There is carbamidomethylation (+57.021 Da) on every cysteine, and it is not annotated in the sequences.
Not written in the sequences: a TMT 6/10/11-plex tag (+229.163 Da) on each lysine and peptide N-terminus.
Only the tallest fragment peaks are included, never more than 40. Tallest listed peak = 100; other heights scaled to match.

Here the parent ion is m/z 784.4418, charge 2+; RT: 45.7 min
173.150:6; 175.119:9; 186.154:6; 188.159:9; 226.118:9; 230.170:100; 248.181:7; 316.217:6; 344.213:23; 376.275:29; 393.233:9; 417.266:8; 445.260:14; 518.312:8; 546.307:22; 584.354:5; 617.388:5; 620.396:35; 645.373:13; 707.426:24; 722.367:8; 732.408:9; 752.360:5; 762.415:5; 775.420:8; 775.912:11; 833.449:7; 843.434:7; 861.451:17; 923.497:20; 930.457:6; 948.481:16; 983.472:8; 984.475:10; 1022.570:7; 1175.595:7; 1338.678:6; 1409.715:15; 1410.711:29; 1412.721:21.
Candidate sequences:
  NTTVSESPFK | firm, 99%
Modified residues: only the fixed ones
Molecular formula: C64[13C]8H116N14[15N]2O22
Calculated mass: 1566.8659 Da
Precursor mass error: +2.0 ppm
Share of listed intensity explained: 64%
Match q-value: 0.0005
From protein: Inorganic pyrophosphatase (Ppa1, Q9D819)
Organism: Mus musculus
Observed mass: 1566.869 Da
Cleavage: one end was not made by the enzyme
Ions assigned:
173.150:6 unknown; 175.119:9 unknown; 186.154:6 unknown; 188.159:9 unknown; 226.118:9 unknown; 230.170:100 cleaved tag; 248.181:7 unknown; 316.217:6 a1; 344.213:23 b1; 376.275:29 y1; 393.233:9 unknown; 417.266:8 a2; 445.260:14 b2; 518.312:8 a3; 546.307:22 b3; 584.354:5 unknown; 617.388:5 unknown; 620.396:35 y3; 645.373:13 b4; 707.426:24 y4; 722.367:8 unknown; 732.408:9 b5; 752.360:5 unknown; 762.415:5 unknown; 775.420:8 unknown; 775.912:11 unknown; 833.449:7 a6; 843.434:7 b6-H2O; 861.451:17 b6; 923.497:20 y6; 930.457:6 unknown; 948.481:16 b7; 983.472:8 unknown; 984.475:10 unknown; 1022.570:7 y7; 1175.595:7 unknown; 1338.678:6 unknown; 1409.715:15 unknown; 1410.711:29 unknown; 1412.721:21 unknown.

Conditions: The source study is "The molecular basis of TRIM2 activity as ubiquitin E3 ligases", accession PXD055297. Species in the dataset: Homo sapiens and Mus musculus. enzyme=trypsin. Fragmentation by HCD.